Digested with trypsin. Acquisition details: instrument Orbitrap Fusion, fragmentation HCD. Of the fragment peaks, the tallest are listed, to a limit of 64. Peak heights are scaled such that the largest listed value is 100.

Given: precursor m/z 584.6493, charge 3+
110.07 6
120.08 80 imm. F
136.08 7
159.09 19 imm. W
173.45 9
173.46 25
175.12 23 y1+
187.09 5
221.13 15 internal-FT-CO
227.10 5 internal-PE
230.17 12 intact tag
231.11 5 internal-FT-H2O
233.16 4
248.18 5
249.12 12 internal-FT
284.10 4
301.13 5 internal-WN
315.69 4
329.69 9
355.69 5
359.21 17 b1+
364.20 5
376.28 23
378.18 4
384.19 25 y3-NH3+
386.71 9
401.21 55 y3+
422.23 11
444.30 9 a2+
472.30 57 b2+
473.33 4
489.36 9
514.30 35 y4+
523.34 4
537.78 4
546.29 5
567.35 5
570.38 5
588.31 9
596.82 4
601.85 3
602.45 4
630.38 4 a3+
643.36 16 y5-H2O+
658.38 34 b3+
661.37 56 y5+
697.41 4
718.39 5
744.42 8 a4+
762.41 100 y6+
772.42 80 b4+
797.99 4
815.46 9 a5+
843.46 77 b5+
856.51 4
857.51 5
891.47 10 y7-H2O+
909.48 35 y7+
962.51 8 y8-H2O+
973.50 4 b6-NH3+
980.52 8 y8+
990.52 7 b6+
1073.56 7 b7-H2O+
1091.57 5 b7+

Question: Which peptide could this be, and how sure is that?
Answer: (tmt)-EIWNAFTFLPER, probability 0.99

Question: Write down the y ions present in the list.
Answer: y1, y3, y4, y5, y6, y7 and y8.